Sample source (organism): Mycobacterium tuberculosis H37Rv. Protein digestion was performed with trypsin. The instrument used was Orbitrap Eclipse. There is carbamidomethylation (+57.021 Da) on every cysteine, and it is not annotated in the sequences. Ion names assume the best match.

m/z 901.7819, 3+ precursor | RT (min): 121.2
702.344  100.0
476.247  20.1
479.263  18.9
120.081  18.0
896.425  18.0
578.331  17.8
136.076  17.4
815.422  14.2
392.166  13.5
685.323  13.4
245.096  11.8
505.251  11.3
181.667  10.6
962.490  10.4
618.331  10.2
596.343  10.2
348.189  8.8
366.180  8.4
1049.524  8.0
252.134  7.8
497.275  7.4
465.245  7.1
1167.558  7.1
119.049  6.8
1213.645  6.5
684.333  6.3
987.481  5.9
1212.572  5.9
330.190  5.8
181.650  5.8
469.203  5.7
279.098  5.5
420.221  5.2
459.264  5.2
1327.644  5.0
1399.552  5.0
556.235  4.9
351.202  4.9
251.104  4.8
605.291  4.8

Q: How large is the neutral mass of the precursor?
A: Applying (m/z − 1.00728) × 3 yields 2702.324 Da.

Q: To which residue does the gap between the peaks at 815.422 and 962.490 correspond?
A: The peaks are 147.068 apart, matching phenylalanine (F) with residue mass 147.068.

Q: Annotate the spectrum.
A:
- 120.081: imm F
- 136.076: imm Y
- 245.096: internal-PM[+15.9949]
- 251.104: internal-YS
- 279.098: internal-YD
- 348.189: y3
- 366.180: b5-H2O
- 392.166: internal-PM[+15.9949]F
- 469.203: internal-PEGAN
- 476.247: y5
- 479.263: b6-H2O
- 497.275: b6
- 505.251: internal-PM[+15.9949]FL
- 556.235: internal-PEGANS
- 578.331: b7-H2O
- 596.343: b7
- 605.291: y6
- 618.331: internal-PM[+15.9949]FLL
- 684.333: y7-H2O
- 685.323: y7-NH3
- 702.344: y7
- 815.422: y8
- 962.490: y9
- 987.481: b10
- 1049.524: y10
- 1212.572: y11
- 1213.645: b12

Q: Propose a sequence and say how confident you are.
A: GGPATIVPM[+15.9949]FLLYDYSFLPEGANSK
Probability correct: 99%

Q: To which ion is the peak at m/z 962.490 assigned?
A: m/z 962.490 is labelled y9, which refers to the last 9 residues (FLPEGANSK), charge 1+.

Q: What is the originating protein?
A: [Acyl-carrier-protein] phosphodiesterase PptH (pptH, I6YEE1), residues 124 to 148.

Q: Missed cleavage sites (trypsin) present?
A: The peptide contains none.

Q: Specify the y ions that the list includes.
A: y3, y5, y6, y7, y8, y9, y10 and y11.